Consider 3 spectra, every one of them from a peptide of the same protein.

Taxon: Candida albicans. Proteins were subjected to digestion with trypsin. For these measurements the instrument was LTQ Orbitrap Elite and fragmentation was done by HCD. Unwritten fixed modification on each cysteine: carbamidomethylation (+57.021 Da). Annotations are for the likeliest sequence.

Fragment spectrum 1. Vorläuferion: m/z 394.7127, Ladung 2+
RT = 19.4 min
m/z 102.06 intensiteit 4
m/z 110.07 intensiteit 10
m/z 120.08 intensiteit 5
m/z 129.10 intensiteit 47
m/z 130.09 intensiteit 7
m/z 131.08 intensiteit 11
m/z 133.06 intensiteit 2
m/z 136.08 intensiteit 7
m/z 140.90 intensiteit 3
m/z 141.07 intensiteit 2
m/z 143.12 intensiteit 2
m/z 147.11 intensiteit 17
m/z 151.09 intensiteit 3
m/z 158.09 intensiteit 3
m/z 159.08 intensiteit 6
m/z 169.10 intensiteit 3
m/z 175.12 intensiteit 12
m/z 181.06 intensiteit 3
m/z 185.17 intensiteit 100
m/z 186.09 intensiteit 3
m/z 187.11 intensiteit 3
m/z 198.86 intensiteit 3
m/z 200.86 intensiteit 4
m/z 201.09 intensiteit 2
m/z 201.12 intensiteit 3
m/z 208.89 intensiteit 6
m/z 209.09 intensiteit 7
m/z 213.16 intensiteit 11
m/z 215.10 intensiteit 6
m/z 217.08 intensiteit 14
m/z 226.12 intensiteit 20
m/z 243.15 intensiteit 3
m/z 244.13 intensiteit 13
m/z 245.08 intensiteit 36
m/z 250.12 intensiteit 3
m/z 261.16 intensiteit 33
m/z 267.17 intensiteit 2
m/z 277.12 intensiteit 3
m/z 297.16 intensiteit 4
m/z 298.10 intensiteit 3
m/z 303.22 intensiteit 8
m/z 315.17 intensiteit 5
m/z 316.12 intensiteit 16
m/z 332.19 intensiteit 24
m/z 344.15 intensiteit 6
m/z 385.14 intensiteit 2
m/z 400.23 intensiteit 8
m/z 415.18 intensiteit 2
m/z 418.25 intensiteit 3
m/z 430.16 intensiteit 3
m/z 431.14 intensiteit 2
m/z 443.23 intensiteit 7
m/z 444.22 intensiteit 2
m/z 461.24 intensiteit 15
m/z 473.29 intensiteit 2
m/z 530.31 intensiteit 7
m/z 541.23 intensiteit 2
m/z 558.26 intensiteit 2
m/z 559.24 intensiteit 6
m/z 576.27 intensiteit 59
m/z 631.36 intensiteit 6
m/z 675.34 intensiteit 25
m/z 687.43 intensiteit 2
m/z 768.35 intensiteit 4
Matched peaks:
| m/z | ion |
|---|---|
| 102.06 | immonium E |
| 129.10 | y(1)-H2O |
| 130.09 | y(1)-NH3 |
| 147.11 | y(1) |
| 158.09 | internal AN-CO |
| 185.17 | a(2) |
| 186.09 | internal AN |
| 187.11 | internal VD-CO |
| 201.09 | internal EA |
| 213.16 | b(2) |
| 215.10 | internal VD |
| 217.08 | internal DE-CO |
| 243.15 | y(2)-H2O |
| 244.13 | y(2)-NH3 |
| 245.08 | internal DE |
| 261.16 | y(2) |
| 298.10 | internal DEA-H2O |
| 315.17 | y(3)-NH3 |
| 316.12 | internal DEA |
| 332.19 | y(3) |
| 344.15 | internal VDE |
| 415.18 | internal VDEA |
| 430.16 | internal DEAN |
| 443.23 | y(4)-H2O |
| 461.24 | y(4) |
| 558.26 | y(5)-H2O |
| 559.24 | y(5)-NH3 |
| 576.27 | y(5) |
| 675.34 | y(6) |
Proposed peptide: LVDEANK
How sure: very strong, 99%

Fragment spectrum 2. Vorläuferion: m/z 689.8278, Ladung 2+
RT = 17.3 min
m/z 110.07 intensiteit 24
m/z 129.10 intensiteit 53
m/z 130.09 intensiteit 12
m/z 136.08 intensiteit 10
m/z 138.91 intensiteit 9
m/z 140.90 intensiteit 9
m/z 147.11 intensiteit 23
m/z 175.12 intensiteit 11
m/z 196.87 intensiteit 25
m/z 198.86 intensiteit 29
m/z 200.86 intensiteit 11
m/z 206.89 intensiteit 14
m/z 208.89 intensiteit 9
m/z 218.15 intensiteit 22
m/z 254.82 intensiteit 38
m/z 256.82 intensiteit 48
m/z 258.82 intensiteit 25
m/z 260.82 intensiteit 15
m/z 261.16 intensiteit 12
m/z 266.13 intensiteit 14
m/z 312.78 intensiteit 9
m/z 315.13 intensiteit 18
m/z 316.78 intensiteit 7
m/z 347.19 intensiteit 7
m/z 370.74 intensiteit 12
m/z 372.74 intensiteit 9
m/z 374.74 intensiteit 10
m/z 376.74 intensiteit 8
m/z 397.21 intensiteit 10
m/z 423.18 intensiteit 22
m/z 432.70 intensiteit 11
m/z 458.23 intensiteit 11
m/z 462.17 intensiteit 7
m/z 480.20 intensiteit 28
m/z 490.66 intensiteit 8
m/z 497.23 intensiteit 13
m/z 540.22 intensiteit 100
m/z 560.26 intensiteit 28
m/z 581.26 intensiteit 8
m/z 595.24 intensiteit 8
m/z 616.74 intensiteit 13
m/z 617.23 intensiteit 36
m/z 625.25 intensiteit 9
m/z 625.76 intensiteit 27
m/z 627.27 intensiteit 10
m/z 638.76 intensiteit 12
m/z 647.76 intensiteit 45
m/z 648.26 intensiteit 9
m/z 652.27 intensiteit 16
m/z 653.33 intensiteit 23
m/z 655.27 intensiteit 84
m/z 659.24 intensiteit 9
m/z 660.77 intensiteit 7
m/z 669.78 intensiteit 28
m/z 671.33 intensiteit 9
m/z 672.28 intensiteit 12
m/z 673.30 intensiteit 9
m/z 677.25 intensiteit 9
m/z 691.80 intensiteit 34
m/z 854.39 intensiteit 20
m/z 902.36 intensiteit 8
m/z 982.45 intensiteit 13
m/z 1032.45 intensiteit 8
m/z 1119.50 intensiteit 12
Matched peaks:
| m/z | ion |
|---|---|
| 110.07 | immonium H |
| 129.10 | y(1)-H2O |
| 130.09 | y(1)-NH3 |
| 136.08 | immonium Y |
| 147.11 | y(1) |
| 218.15 | y(2) |
| 347.19 | y(3) |
| 397.21 | b(3) |
| 458.23 | y(4)-NH3 |
| 560.26 | y(9) 2+ |
| 581.26 | b(9) 2+ |
| 854.39 | y(7) |
| 982.45 | y(8) |
| 1032.45 | b(8) |
| 1119.50 | y(9) |
Proposed peptide: KMHQSEYQEAK
How sure: very strong, 99%

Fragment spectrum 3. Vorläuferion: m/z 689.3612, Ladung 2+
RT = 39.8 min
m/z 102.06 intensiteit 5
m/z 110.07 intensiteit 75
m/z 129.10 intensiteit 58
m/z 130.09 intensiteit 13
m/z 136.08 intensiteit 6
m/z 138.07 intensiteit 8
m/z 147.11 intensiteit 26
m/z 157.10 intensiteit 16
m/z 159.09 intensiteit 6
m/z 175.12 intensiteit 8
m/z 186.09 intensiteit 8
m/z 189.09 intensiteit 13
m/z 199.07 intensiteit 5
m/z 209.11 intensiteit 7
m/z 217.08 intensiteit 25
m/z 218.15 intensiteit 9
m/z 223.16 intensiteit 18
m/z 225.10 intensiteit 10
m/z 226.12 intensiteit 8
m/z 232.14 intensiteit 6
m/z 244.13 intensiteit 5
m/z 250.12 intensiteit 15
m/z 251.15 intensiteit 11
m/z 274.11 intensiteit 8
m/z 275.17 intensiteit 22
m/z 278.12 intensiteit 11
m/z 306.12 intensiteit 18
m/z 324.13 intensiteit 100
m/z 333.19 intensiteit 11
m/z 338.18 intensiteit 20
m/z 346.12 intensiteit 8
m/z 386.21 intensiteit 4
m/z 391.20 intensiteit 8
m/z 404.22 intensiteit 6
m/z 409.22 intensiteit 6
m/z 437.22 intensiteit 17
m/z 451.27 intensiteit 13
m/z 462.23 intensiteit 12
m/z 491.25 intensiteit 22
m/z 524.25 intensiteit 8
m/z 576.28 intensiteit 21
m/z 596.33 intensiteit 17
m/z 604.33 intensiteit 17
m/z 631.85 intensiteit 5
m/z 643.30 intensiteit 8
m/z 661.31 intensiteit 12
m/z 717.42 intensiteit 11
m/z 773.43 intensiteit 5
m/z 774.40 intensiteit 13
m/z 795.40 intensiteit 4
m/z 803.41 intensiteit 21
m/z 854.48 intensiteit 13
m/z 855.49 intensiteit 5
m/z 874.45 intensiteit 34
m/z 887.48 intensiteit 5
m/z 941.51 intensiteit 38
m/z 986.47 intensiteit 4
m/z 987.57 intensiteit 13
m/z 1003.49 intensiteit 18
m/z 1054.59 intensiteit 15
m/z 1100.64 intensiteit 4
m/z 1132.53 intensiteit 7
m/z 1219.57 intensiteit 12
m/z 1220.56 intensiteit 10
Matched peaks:
| m/z | ion |
|---|---|
| 102.06 | immonium E |
| 110.07 | immonium H |
| 129.10 | y(1)-H2O |
| 130.09 | y(1)-NH3 |
| 147.11 | y(1) |
| 189.09 | internal SE-CO |
| 199.07 | internal SE-H2O |
| 209.11 | internal AH |
| 217.08 | internal SE |
| 218.15 | y(2) |
| 223.16 | internal HI-CO |
| 225.10 | internal SH |
| 251.15 | internal HI |
| 274.11 | internal SEG |
| 275.17 | y(3) |
| 306.12 | b(3)-H2O |
| 324.13 | b(3) |
| 338.18 | internal HIS |
| 386.21 | y(4)-H2O |
| 404.22 | y(4) |
| 409.22 | a(4) |
| 437.22 | b(4) |
| 451.27 | internal ISHI |
| 491.25 | y(5) |
| 524.25 | b(5) |
| 596.33 | y(11) 2+ |
| 604.33 | y(6) |
| 631.85 | y(12) 2+ |
| 643.30 | b(6)-H2O |
| 661.31 | b(6) |
| 717.42 | y(7) |
| 774.40 | b(7) |
| 854.48 | y(8) |
| 887.48 | b(8) |
| 941.51 | y(9) |
| 1054.59 | y(10) |
Proposed peptide: DAHISHIISEGAK
How sure: very strong, 99%
Probably mixed in: GVSEEANLNETGR (2+, m/z 688.33): b(2) 157.10, y(1) 175.12, y(2) 232.14, b(3) 244.13, y(3) 333.19, y(4) 462.23, y(5) 576.28, y(7) 803.41, y(9) 1003.49, y(10) 1132.53, y(11) 1219.57

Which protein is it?
HIG1 domain-containing protein (CAALFM_C108610CA, Q59QA9).

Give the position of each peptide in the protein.
DAHISHIISEGAK (10-22), KMHQSEYQEAK (80-90), LVDEANK (199-205).

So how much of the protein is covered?
15% of the protein: 31 of 213 residues.